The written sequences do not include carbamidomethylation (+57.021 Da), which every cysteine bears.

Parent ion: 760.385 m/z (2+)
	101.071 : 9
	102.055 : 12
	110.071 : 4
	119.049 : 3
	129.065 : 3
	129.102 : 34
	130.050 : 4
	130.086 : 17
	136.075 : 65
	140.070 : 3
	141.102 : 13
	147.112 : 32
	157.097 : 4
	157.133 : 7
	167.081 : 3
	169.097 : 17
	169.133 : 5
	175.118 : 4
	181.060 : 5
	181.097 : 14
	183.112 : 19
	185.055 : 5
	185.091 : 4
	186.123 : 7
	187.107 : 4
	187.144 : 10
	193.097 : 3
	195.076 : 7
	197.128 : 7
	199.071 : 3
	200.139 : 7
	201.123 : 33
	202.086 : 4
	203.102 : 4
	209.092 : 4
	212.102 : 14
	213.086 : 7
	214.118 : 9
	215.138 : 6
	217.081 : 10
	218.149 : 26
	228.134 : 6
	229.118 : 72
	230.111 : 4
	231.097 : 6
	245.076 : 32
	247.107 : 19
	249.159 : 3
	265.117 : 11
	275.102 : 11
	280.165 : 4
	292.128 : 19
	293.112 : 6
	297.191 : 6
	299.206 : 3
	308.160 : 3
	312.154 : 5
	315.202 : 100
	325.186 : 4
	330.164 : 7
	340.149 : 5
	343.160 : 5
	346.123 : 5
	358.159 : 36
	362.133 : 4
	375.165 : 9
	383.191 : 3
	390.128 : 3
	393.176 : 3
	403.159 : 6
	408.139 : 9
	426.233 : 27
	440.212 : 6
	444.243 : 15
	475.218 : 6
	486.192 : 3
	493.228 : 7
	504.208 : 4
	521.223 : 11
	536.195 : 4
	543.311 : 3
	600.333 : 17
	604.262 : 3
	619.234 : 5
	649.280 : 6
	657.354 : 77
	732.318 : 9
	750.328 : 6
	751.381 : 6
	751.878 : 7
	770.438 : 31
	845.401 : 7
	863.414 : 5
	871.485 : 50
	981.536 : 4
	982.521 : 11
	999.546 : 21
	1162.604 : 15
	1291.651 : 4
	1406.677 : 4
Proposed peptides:
* IDEYQTIGGVEPAK: firm, 99%
Modifications: none
Chemical formula: C67H106N16O24
Theoretical neutral mass: 1518.7566 Da
Share of listed intensity explained: 82%
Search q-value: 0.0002
Protein's organism: Brugia malayi
Measured neutral mass: 1518.755 Da
Order not shown by the fragments: none
Assigned peaks: imm(Q) at 101.071, imm(E) at 102.055, y1-H2O at 129.102, y1-NH3 at 130.086, imm(Y) at 136.075, internal-PA-CO at 141.102, y1 at 147.112, internal-GV at 157.097, internal-PA at 169.097, internal-TI-CO at 187.144, internal-TI-H2O at 197.128, y2-H2O at 200.139, a2 at 201.123, internal-QT-H2O at 212.102, internal-GGV at 214.118, internal-TI at 215.138, internal-DE-CO at 217.081, y2 at 218.149, internal-IGG at 228.134, b2 at 229.118, internal-QT at 230.111, internal-DE at 245.076, internal-EY-CO at 265.117, internal-EY-H2O at 275.102, internal-YQ at 292.128, internal-EY at 293.112, y3-H2O at 297.191, y3 at 315.202, a3 at 330.164, b3-H2O at 340.149, internal-GGVE at 343.160, b3 at 358.159, internal-YQT-H2O at 375.165, internal-GVEP at 383.191, internal-DEY-H2O at 390.128, internal-YQT at 393.176, internal-DEY at 408.139, y4-H2O at 426.233, y4 at 444.243, a4 at 493.228, b4 at 521.223, internal-DEYQ at 536.195, y5 at 543.311, y6 at 600.333, b5 at 649.280, y7 at 657.354, b6-H2O at 732.318, b6 at 750.328, parent-H2O²⁺ at 751.381, parent-H2O²⁺ iso1 at 751.878, y8 at 770.438, b7-H2O at 845.401, b7 at 863.414, y9 at 871.485, y10-H2O at 981.536, y10-NH3 at 982.521, y10 at 999.546, y11 at 1162.604, y12 at 1291.651, y13 at 1406.677

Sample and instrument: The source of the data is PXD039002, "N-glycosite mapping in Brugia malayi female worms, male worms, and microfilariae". The biological material was derived from Brugia malayi. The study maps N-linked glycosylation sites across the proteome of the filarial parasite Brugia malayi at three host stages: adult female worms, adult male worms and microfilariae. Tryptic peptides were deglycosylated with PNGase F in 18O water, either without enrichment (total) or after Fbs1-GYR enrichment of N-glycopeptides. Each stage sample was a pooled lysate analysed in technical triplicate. Recorded for this sample: material: microfilariae; time: microfilariae; treatment: PNGase F deglycosylation in 18O water; extract: total tryptic peptides (no enrichment). The protease here was trypsin. Measured on Q Exactive (HCD).